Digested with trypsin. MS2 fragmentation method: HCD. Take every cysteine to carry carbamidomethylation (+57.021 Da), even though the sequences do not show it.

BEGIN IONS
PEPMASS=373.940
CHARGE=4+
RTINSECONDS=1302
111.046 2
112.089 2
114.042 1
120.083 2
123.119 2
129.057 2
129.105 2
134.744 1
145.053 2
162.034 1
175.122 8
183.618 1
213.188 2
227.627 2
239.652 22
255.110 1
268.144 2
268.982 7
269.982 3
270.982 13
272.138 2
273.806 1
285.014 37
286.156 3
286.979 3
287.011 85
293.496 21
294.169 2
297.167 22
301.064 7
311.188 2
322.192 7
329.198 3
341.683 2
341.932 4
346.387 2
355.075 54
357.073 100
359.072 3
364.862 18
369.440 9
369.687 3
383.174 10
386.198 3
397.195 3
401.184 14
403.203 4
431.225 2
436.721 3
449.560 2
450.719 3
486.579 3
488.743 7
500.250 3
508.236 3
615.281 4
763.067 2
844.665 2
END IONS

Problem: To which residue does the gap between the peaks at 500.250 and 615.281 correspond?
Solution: Observed 115.031, residue mass 115.027, matched to aspartate (D).

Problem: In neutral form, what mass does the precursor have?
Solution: Applying (m/z − 1.00728) × 4 yields 1491.731 Da.

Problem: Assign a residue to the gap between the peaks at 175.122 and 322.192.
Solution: They sit 147.070 apart, and that matches phenylalanine (F) (residue mass 147.068).

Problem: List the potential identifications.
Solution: ERDVDREDRFR, 99%

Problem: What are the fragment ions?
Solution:
112.089  immonium R-NH3
120.083  immonium F
175.122  y1
239.652  y3^2+
268.144  b2-H2O
286.156  b2
293.496  y6^3+
297.167  y4^2+
322.192  y2
341.683  y10^4+
364.862  y8^3+
369.440  parent-H2O^4+
369.687  parent-NH3^4+
383.174  b3-H2O
386.198  b6^2+
401.184  b3
403.203  y9^3+
431.225  y6-NH3^2+
450.719  b7^2+
488.743  y7-NH3^2+
500.250  b4
508.236  b8^2+
615.281  b5